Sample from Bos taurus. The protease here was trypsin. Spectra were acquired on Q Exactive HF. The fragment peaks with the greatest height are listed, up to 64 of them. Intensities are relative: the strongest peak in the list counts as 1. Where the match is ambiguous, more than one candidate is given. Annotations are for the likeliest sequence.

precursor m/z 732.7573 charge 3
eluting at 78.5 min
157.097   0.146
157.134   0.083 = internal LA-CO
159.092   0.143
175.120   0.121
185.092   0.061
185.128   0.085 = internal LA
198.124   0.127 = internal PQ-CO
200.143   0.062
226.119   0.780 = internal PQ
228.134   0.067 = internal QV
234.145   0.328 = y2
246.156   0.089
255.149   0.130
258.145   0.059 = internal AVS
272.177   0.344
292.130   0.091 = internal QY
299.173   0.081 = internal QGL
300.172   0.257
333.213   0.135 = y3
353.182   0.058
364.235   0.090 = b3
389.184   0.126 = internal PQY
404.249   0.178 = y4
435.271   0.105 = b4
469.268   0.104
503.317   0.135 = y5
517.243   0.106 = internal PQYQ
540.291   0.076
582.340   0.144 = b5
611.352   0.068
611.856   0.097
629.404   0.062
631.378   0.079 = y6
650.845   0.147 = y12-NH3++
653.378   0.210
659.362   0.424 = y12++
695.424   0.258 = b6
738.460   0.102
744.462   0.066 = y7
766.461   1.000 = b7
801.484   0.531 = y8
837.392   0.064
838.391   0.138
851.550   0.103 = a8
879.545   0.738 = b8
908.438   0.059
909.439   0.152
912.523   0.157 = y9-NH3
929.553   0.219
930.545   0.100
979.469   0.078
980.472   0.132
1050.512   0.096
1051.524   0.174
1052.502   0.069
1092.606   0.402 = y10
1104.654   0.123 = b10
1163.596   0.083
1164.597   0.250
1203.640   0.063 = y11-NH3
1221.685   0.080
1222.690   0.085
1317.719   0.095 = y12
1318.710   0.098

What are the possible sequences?
- LLHAFLALPQYQGLQVAVSK (99%)
Likely interfering peptide: WLLAAAGVEFEEK (2+), giving b2 300.17, y8 908.44, y9 979.47, y10 1050.51, y11 1163.60